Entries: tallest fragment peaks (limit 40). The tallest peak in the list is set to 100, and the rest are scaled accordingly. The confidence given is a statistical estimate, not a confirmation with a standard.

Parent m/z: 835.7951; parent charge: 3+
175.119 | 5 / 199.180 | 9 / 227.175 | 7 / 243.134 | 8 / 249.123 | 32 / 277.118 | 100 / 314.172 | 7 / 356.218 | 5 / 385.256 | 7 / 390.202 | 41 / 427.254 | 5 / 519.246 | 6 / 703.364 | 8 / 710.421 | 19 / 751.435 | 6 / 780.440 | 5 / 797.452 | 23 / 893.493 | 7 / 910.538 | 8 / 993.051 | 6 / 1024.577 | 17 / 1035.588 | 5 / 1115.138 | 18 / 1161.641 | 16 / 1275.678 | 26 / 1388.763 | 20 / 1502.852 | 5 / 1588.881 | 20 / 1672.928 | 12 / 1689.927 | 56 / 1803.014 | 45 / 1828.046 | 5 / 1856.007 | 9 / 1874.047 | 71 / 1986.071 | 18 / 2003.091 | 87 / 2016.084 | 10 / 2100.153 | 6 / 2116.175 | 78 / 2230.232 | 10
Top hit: FEILEAITSLLNHNISPS[Formyl]LPLR
Probability correct: 85%
Lower-ranked matches: none
Modified residues: formylation on S18
Formula: C114H185N29O34
Precursor mass error: -0.2 ppm
Intensity explained: 91%
Bonds covered: 17 of 21
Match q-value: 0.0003
Measured neutral mass: 2504.363 Da
Assigned peaks: y1 (175.119); internal-IL-CO (199.180); internal-IL (227.175); internal-EI (243.134); a2 (249.123); b2 (277.118); internal-LEA (314.172); internal-EIL (356.218); y3 (385.256); b3 (390.202); internal-ILEA (427.254); b6 (703.364); y6 (710.421); y13++ (751.435); y7 (797.452); y8 (910.538); y18-H2O++ (993.051); y9 (1024.577); y20++ (1115.138); y10 (1161.641); y11 (1275.678); y12 (1388.763); y14 (1588.881); y15 (1689.927); y16 (1803.014); y17 (1874.047); y18-NH3 (1986.071); y18 (2003.091); y19 (2116.175)

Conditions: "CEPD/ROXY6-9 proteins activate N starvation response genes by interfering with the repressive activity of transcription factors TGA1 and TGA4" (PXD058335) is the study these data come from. Sampled organism(s): Arabidopsis thaliana. Sample details: strain: Col-0; material: root; treatment: biotin 150 µM, 1 h; extract: streptavidin pull-down of biotinylated proteins. Proteins were digested with trypsin. Spectra were acquired on Q Exactive HF. Fragment m/z values are singly charged equivalents where a charge could be assigned, and as recorded otherwise.